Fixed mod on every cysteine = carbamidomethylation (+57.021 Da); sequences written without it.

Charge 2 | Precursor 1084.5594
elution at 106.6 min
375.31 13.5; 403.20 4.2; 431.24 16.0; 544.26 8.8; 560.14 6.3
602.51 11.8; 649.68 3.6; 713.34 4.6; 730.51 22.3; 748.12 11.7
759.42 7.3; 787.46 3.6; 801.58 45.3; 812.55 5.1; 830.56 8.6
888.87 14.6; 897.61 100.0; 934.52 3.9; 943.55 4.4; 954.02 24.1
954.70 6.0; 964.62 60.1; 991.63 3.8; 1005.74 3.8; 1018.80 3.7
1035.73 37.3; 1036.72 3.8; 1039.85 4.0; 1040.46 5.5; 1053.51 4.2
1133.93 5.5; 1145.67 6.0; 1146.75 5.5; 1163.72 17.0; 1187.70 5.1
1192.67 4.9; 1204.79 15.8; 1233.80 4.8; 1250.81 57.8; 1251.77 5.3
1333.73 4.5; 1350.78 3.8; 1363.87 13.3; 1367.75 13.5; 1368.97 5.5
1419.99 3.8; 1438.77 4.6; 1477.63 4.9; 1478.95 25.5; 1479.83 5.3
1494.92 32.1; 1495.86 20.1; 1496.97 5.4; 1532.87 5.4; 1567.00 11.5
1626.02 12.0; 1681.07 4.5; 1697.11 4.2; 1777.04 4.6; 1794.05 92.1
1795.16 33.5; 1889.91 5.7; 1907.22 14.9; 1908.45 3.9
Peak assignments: 602.51 y(5)+ | 730.51 y(6)+ +Q | 801.58 y(7)+ +A | 964.62 y(8)+ +Y | 1035.73 y(9)+ +A | 1163.72 y(10)+ +Q | 1250.81 y(11)+ +S | 1363.87 y(12)+ +I | 1478.95 y(13)+ +D | 1626.02 y(14)+ +F | 1697.11 y(15)+ +A | 1794.05 y(16)+ +P | 897.61 y(16)++ | 1907.22 y(17)+ +I | 954.02 y(17)++ | 1005.74 b(9)+ | 1204.79 b(11)+ +QA | 1367.75 b(12)+ +Y | 1438.77 b(13)+ +A | 1567.00 b(14)+ +Q | 1681.07 b(15)+ +N | 1145.67 y(10)-H2O+ | 1233.80 y(11)-NH3+ | 888.87 y(16)-H2O++ | 787.46 b(7)-H2O+ | 1187.70 b(11)-NH3+ | 1350.78 b(12)-NH3+ | 375.31 b(3)+ or y(3)+ | 1036.72 y(9)+ M+1 | 1251.77 y(11)+ M+1 | 1479.83 y(13)+ M+1 | 1795.16 y(16)+ M+1
Likeliest peptide: NFIPAFDISQAYAQNLISR
Reliability: 0.99
Modified residues: none | Formula: C99H150N26O29 | Theoretical neutral mass: 2167.1062 Da | Precursor error: -0.9 ppm | Explained intensity: 76% | Cleavages seen: 14 of 18 | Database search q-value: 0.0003 | Protein: PDxFFG protein (mhp165, Q601N7) | Species: Mesomycoplasma hyopneumoniae | Observed mass: 2167.104 Da

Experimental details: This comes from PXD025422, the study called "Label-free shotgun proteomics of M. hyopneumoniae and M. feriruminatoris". Species listed for the study: Mesomycoplasma hyopneumoniae 232 and Mycoplasma feriruminatoris. Whole-proteome label-free shotgun comparison of a slow-growing mycoplasma (M. hyopneumoniae) and a fast-growing one (M. feriruminatoris) to study proteome features linked to growth rate. Cells of each species were grown in their own medium, lysed with urea or SDS buffer, with two biological replicates per condition and species. Recorded for this sample: strain: 232; material: cells; medium: Hayflick medium without glucose with 0.5% sodium pyruvate; time: 48 h growth. Protease: trypsin. Run on LTQ Orbitrap Velos, fragmented with CID. The fragment scans are low resolution (about ±0.5 m/z).